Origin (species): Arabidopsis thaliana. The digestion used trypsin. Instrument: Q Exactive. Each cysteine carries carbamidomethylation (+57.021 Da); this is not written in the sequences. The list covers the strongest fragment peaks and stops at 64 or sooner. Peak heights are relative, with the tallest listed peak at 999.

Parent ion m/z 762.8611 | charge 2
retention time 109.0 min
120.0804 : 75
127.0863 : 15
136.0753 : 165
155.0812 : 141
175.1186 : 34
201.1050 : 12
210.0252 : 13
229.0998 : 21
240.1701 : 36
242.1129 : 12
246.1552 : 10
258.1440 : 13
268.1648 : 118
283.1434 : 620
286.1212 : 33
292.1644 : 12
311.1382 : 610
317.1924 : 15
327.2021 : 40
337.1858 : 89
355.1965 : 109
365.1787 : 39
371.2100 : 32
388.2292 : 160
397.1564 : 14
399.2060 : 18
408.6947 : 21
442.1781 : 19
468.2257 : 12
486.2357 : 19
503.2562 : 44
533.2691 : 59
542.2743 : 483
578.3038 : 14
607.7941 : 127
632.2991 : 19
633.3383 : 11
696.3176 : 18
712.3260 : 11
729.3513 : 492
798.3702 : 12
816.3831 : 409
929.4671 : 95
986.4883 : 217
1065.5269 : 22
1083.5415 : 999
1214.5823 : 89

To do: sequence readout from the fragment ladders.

With a charge of 2+, the precursor at m/z 762.8611 amounts to 1523.708 Da as a neutral molecule.

Start at 19.018 (water plus a proton) and follow the y series from the C-terminus:
y1 175.1186: +156.1008 = R
y2 246.1552: +71.0366 = A
y3 317.1924: +71.0372 = A
y4 388.2292: +71.0368 = A
y5 503.2562: +115.0270 = D
y6 632.2991: +129.0429 = E
y7 729.3513: +97.0522 = P
y8 816.3831: +87.0318 = S
y9 929.4671: +113.0840 = L/I
y10 986.4883: +57.0212 = G
y11 1083.5415: +97.0532 = P
y12 1214.5823: +131.0408 = M
From the end of the y ladder to the whole peptide (MH+): 310.13 = maybe F + Y; order not shown

In the b series, reading runs from the N-terminus and begins at a proton (1.007):
b2 311.1382: +310.1309 = maybe F + Y; order not shown
b3 442.1781: +131.0399 = M

Combined: [gap 310.1309]MPGLSPEDAAAR. These steps give only the mass of each gap. L = Leu or Ile.

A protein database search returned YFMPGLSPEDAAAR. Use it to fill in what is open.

- YF: calculated 310.132, observed 310.1309
Whole peptide: calculated 1523.708 Da, measured 1523.708.

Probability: 0.99
Peak annotations: 120.08 F immonium; 127.09 int. PG-CO; 136.08 Y immonium; 155.08 int. PG; 175.12 y1; 201.11 int. MP-CO; 229.10 int. MP; 246.16 y2; 258.14 int. GLS; 268.16 int. PGL; 283.14 a2; 286.12 int. MPG; 311.14 b2; 317.19 y3; 355.20 int. PGLS; 365.18 y7 2+; 388.23 y4; 399.21 int. MPGL; 408.69 y8 2+; 442.18 b3; 503.26 y5; 533.27 y11-H2O 2+; 542.27 y11 2+; 607.79 y12 2+; 632.30 y6; 712.33 y7-NH3; 729.35 y7; 798.37 y8-H2O; 816.38 y8; 929.47 y9; 986.49 y10; 1065.53 y11-H2O; 1083.54 y11; 1214.58 y12